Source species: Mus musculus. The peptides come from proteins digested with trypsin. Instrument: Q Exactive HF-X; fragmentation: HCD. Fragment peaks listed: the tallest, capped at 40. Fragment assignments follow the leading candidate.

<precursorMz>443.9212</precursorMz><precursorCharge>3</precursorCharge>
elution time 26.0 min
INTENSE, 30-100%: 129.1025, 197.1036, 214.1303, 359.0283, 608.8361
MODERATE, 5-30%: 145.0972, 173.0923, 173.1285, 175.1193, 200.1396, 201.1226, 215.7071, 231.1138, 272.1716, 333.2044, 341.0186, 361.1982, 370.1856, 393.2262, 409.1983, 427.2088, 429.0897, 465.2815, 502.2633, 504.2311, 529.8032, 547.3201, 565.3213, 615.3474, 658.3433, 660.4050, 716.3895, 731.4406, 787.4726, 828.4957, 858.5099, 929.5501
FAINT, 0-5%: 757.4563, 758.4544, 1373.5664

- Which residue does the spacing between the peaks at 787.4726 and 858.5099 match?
  Observed 71.0373, residue mass 71.0371, matched to alanine (A).

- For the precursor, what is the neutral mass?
  Take the m/z, subtract 1.00728, multiply what remains by 3, and you get 1328.742 Da.

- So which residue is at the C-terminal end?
  R = arginine.

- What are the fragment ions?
  175.1193 (y1 +R); 787.4726 (y6); 858.5099 (y7 +A); 929.5501 (y8 +A); 465.2815 (y8^2+); 529.8032 (y9^2+ +E); 565.3213 (y10^2+ +A); 608.8361 (y11^2+ +S); 201.1226 (b2 +LS); 173.1285 (a2)

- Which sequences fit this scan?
  * LSAEAAEKLKNR	near certain, 99%

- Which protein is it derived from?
  DNA replication licensing factor MCM5 (Mcm5, P49718), residues 574 to 585.

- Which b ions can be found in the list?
  b2.